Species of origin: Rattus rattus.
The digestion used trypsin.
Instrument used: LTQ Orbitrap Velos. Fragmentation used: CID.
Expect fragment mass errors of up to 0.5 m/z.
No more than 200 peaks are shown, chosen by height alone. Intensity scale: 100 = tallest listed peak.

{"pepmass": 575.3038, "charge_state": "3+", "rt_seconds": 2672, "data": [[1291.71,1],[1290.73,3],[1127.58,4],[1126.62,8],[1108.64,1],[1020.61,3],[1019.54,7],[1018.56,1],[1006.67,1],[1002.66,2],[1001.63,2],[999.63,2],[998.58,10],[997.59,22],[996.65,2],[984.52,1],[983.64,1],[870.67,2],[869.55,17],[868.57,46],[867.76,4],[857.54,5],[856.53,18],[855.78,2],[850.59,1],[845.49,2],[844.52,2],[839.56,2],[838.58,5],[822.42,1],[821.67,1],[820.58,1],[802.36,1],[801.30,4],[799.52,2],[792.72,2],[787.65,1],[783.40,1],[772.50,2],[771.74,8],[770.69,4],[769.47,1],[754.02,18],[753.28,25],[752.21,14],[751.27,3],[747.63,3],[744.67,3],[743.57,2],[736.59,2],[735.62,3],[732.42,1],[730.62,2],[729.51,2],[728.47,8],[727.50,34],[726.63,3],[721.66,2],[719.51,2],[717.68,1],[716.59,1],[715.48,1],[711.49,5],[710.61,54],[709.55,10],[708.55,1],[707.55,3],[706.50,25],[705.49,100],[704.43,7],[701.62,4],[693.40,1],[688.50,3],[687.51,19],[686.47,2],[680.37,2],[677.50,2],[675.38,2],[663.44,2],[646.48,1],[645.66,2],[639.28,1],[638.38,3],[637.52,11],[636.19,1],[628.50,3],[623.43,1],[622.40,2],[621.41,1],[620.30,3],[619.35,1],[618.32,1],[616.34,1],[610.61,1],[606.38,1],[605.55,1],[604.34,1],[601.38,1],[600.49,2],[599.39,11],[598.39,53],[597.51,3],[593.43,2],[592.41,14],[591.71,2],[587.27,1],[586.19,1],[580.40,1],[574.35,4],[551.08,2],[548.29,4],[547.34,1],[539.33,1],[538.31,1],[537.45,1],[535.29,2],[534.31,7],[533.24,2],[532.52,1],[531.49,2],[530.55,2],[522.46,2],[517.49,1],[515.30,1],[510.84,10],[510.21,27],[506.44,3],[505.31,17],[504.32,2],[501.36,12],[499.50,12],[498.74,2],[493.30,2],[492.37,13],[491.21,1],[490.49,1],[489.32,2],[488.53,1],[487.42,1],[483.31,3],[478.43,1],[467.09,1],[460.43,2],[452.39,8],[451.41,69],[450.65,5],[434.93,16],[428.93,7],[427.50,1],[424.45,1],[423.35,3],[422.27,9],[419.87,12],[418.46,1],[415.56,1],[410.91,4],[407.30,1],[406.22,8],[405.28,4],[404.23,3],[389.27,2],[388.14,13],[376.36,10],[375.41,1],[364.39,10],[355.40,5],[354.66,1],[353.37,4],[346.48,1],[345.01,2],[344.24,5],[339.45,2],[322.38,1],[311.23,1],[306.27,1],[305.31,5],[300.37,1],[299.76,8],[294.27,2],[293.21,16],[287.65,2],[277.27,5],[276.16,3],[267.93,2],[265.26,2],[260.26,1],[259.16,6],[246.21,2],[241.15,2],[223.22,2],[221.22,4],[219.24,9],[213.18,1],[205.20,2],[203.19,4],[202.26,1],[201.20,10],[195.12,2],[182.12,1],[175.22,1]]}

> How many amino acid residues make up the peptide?
9 residues in total.

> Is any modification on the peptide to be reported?
Yes - an iTRAQ 8-plex tag on the N-terminus, oxidation on M8 and an iTRAQ 8-plex tag on K9.

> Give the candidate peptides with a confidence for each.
{"(+304.21)-AESIYEEM(+15.99)K(+304.21)": "99%"}

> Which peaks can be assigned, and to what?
[(705.49, "b4"), (451.41, "y1"), (598.39, "y2"), (868.57, "b5"), (727.50, "y3"), (510.21, "y5²⁺"), (706.50, "b4+i"), (997.59, "b6"), (687.51, "b4-H2O"), (856.53, "y4"), (869.55, "b5+i"), (505.31, "b2"), (434.93, "b5²⁺"), (592.41, "b3"), (419.87, "y4-H2O²⁺"), (499.50, "b6²⁺"), (501.36, "y5-H2O²⁺"), (637.52, "b8²⁺"), (599.39, "y2+i"), (376.36, "b1"), (998.58, "b6+i"), (709.55, "y3-H2O"), (364.39, "y3²⁺"), (299.76, "y2²⁺"), (452.39, "y1+i"), (728.47, "y3+i"), (1126.62, "b7"), (428.93, "y4²⁺"), (1019.54, "y5"), (857.54, "y4+i"), (1127.58, "b7+i"), (353.37, "b4²⁺"), (1020.61, "y5+i"), (688.50, "b4-H2O+i"), (506.44, "b2+i"), (593.43, "b3+i")]

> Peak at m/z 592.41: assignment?
You are looking at b3 at m/z 592.41, which corresponds to the first 3 residues (AES), charge 1+.